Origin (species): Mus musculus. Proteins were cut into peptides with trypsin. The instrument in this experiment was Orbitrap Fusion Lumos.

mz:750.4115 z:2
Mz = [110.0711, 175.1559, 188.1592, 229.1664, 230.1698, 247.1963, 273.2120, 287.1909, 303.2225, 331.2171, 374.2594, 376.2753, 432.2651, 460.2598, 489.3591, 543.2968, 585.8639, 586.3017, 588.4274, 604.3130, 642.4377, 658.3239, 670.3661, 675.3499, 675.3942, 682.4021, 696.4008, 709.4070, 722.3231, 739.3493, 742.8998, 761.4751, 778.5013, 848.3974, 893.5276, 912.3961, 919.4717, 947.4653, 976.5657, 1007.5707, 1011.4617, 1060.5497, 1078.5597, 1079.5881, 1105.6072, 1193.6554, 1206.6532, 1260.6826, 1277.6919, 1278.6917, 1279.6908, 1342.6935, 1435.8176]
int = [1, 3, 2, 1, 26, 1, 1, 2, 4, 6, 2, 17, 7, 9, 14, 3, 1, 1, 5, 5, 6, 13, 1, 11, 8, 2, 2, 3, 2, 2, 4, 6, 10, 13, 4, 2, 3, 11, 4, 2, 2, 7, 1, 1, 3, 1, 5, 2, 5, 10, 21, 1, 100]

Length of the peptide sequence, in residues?
8 residues.

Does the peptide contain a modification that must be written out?
Yes, namely a TMT 6/10/11-plex tag on the N-terminus, oxidation on M3, oxidation to kynurenine on W5 and a TMT 6/10/11-plex tag on K8.

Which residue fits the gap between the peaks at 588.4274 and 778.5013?
Gap of 190.0739 observed, consistent with residue mass 190.0742 for tryptophan (W) with oxidation to kynurenine.

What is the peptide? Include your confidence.
(+229.16)-TEM(+15.99)DW(+3.99)VLK(+229.16)
How sure: 0.90

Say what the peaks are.
230.1698 is whole tag; 376.2753 is y1; 489.3591 is y2; 658.3239 is b4-CH4SO; 848.3974 is b5-CH4SO; 947.4653 is b6-CH4SO; 778.5013 is y4; 460.2598 is b2; 432.2651 is a2; 1060.5497 is b7-CH4SO; 331.2171 is b1; 761.4751 is y4-NH3; 588.4274 is y3; 303.2225 is a1; 976.5657 is y6-CH4SO; 893.5276 is y5; 1105.6072 is y7-CH4SO; 543.2968 is b3-CH4SO; 722.3231 is b4; 912.3961 is b5; 1011.4617 is b6

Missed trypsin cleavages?
No, none.

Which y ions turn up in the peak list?
y1, y2, y3, y4 and y5.